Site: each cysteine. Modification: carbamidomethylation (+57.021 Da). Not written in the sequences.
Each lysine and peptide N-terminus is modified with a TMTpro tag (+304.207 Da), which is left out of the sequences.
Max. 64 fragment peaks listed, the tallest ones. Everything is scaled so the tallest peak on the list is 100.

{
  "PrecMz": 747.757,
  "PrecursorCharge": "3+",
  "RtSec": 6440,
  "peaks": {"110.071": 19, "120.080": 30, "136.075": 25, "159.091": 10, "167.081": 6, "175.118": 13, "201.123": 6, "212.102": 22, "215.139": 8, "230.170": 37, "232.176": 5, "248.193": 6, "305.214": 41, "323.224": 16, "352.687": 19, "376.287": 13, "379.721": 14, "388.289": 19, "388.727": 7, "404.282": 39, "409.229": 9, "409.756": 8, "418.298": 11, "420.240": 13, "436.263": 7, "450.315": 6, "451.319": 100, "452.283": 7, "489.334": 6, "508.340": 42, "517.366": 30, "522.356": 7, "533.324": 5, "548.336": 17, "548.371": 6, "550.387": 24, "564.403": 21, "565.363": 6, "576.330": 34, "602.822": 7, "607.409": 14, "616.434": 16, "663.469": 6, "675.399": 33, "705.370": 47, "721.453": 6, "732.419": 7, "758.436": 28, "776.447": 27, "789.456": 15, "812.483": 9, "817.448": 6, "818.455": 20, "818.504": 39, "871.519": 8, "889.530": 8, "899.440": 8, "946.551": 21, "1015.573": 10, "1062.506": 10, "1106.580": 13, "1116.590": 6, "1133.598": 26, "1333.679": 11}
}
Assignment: DGVVTIGCIGFPNVGK
Reliability: 0.99
PTMs: only the fixed ones
Chemical formula: C88[13C]14H167N21[15N]4O28S
Share of listed intensity explained: 43%
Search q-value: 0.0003
Source protein: Guanine nucleotide-binding protein-like 1 (Gnl1, P36916)
Residues: 358-373
Residues the ladder does not order: G2-V3, I9-F11
Fragment annotation: 451.319 [y1], 508.340 [y2], 607.409 [y3], 721.453 [y4], 818.504 [y5], 409.756 [y5++], 420.240 [b1], 576.330 [b3], 675.399 [b4], 776.447 [b5], 889.530 [b6], 946.551 [b7], 1106.580 [b8], 758.436 [b5-H2O], 871.519 [b6-H2O], 548.336 [a3], 120.080 [Imm-F], 305.214 [intact tag]

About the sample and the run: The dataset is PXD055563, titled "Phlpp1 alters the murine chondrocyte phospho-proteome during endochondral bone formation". The sample was obtained from Mus musculus. Recorded for this sample: material: chondrocytes; extract: total protein (unenriched); fraction: 02. Cleavage enzyme: trypsin. The spectra were recorded on Orbitrap Fusion Lumos.